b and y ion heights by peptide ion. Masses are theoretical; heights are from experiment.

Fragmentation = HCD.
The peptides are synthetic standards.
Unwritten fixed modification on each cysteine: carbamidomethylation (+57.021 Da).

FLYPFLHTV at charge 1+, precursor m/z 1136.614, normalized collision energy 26
261.160 / 40 <b2>
356.193 / 455 <y3>
424.223 / 57 <b3>
469.277 / 135 <y4>
521.276 / 41 <b4>
616.345 / 33 <y5>
668.344 / 71 <b5>
713.398 / 999 <y6>
781.428 / 306 <b6>
876.461 / 312 <y7>
918.487 / 623 <b7>
989.545 / 34 <y8>
1019.535 / 409 <b8>

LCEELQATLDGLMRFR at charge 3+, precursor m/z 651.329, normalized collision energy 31
175.119 / 43 <y1>
274.122 / 171 <b2>
390.221 / 159 <y6^2>
403.165 / 18 <b3>
504.276 / 13 <y8^2>
532.207 / 21 <b4>
554.800 / 78 <y9^2>
590.319 / 164 <y10^2>
654.348 / 269 <y11^2>
710.890 / 357 <y12^2>
775.411 / 375 <y13^2>
779.435 / 203 <y6>
839.933 / 999 <y14^2>
919.948 / 388 <y15^2>

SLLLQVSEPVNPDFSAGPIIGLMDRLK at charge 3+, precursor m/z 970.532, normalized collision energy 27
147.113 / 132 <y1>
201.123 / 468 <b2>
260.197 / 43 <y2>
314.207 / 931 <b3>
416.298 / 65 <y3>
427.292 / 269 <b4>
555.350 / 204 <b5>
654.419 / 223 <b6>
832.471 / 118 <y7>
865.469 / 236 <y16^2>
922.490 / 150 <y17^2>
972.025 / 71 <y18^2>
1020.551 / 999 <y19^2>
1085.072 / 211 <y20^2>
1128.588 / 946 <y21^2>
1178.122 / 506 <y22^2>
1242.152 / 269 <y23^2>
1298.694 / 162 <y24^2>
1729.931 / 79 <y16>